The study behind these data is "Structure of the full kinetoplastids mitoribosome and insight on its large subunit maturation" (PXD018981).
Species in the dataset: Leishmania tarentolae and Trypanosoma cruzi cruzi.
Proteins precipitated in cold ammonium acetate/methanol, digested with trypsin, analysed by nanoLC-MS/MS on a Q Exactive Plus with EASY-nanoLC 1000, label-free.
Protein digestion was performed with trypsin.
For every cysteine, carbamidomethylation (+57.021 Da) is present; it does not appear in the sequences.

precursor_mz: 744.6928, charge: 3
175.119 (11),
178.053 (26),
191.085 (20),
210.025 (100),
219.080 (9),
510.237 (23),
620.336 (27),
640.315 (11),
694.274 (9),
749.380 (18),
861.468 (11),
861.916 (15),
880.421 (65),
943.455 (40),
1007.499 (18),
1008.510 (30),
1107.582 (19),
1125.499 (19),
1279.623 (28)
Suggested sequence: SMKYSDQLGDVKMESTAVSR
Confidence: 99%
Modifications: none
Monoisotopic mass: 2231.0562 Da
Error: +0.2 ppm
Bond coverage: 10 of 19
Measured neutral mass: 2231.057 Da
Peak identities:
- 880.42: y8
- 943.46: y17^2
- 1008.51: y9
- 1279.62: y12
- 620.34: y6
- 510.24: b4
- 191.09: a2
- 1125.50: b10
- 1107.58: y10
- 749.38: y7
- 1007.50: y18^2
- 861.92: y16^2
- 175.12: y1
- 640.32: y12^2
- 219.08: b2
- 694.27: b6-H2O